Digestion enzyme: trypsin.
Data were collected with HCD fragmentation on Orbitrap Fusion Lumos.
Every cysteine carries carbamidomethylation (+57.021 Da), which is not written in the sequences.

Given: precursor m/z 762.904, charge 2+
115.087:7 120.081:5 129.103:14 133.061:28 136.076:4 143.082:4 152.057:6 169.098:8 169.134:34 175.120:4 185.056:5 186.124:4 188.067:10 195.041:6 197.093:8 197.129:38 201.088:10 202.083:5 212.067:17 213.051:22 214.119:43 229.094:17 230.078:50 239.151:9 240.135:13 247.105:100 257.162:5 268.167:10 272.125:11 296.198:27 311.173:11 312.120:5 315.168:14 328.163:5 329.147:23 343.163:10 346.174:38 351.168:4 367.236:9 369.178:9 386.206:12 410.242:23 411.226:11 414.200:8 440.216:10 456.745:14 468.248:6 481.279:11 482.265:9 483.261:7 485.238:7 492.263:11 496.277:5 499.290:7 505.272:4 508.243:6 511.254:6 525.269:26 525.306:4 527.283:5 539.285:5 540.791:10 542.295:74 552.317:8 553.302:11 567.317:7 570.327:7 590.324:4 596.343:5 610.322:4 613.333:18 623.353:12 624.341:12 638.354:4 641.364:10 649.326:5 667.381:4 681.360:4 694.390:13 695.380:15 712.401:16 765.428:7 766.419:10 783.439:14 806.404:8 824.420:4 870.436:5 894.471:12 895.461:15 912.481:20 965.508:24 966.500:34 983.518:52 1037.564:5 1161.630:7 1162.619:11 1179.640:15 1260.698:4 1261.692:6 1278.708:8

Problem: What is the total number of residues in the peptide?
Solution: Residues: 15.

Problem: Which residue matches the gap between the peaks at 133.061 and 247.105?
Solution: A residue mass of 114.043, that of asparagine (N), matches the observed gap of 114.044.

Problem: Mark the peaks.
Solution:
133.06 y1
247.11 y2
346.17 y3
542.30 y5
613.33 y6
257.16 b2
386.21 b3
499.29 b4
570.33 b5
641.36 b6
712.40 b7
783.44 b8
912.48 b9
456.75 b9 2+
983.52 b10
492.26 b10 2+
540.79 b11 2+
1179.64 b12
590.32 b12 2+
1278.71 b13
229.09 y2-H2O
230.08 y2-NH3
328.16 y3-H2O
329.15 y3-NH3
525.27 y5-NH3
239.15 b2-H2O
240.14 b2-NH3
369.18 b3-NH3
481.28 b4-H2O
482.27 b4-NH3
552.32 b5-H2O
553.30 b5-NH3
623.35 b6-H2O
624.34 b6-NH3
694.39 b7-H2O
695.38 b7-NH3
765.43 b8-H2O
766.42 b8-NH3
894.47 b9-H2O
895.46 b9-NH3
965.51 b10-H2O
966.50 b10-NH3
483.26 b10-H2O 2+
1161.63 b12-H2O
1162.62 b12-NH3
1260.70 b13-H2O
1261.69 b13-NH3
115.09 internal AA-CO
143.08 internal AA
169.10 internal AP
169.13 internal PV-CO
186.12 internal VN-CO
197.13 internal PV
201.09 internal AE
214.12 internal VN
268.17 internal APV
272.13 internal AAE
296.20 internal PVV
343.16 internal AAAE
367.24 internal APVV
410.24 internal PVVN

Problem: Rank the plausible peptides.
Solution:
1. QKEIAAAAEAPVVNN [0.99]

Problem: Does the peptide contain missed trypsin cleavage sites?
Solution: The count is 1, after K2.

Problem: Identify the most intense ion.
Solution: m/z 247.105 is y2: the last 2 residues (NN), charge 1+.

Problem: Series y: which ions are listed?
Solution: y1, y2, y3, y5 and y6.

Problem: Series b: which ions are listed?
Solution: b2, b3, b4, b5, b6, b7, b8, b9, b10, b11, b12 and b13.